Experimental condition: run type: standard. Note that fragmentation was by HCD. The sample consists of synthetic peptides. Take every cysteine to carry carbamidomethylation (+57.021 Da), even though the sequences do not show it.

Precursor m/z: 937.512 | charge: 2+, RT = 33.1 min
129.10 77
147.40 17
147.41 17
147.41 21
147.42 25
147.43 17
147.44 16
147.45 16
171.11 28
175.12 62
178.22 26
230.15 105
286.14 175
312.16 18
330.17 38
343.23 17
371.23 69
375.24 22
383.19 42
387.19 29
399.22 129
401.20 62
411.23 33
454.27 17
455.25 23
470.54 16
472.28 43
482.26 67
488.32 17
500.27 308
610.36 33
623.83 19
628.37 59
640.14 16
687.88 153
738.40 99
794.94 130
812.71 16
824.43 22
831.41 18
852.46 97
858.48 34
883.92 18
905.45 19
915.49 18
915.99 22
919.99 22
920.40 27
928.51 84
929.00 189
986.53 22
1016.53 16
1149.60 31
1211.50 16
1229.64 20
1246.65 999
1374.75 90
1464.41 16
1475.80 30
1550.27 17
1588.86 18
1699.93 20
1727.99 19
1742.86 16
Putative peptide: AVDLTKPYQNQQLSIR
Assignment confidence: 0.99
Molecular formula: C82H136N24O26
Theoretical neutral mass: 1873.0058 Da
Explained intensity: 80%
Backbone bonds with an ion: 11 of 15
Observed mass: 1873.009 Da
Matched peaks: 1246.65 -> y10 | 500.27 -> b5 | 929.00 -> prec-NH3^2 | 286.14 -> b3 | 687.88 -> y11^2 | 794.94 -> y13^2 | 399.22 -> b4 | 230.15 -> internal TK | 738.40 -> y12^2 | 852.46 -> y14^2 | 1374.75 -> y11 | 928.51 -> prec-H2O^2 | 371.23 -> a4 | 482.26 -> b5-H2O | 175.12 -> y1 | 628.37 -> b6 | 472.28 -> a5 | 330.17 -> internal DLT | 858.48 -> y7 | 610.36 -> b6-H2O | 1149.60 -> y9 | 1475.80 -> y12 | 171.11 -> b2 | 986.53 -> y8 | 375.24 -> y3 | 1229.64 -> y10-NH3 | 623.83 -> y10^2 | 312.16 -> internal DLT-H2O | 343.23 -> internal LTK | 488.32 -> y4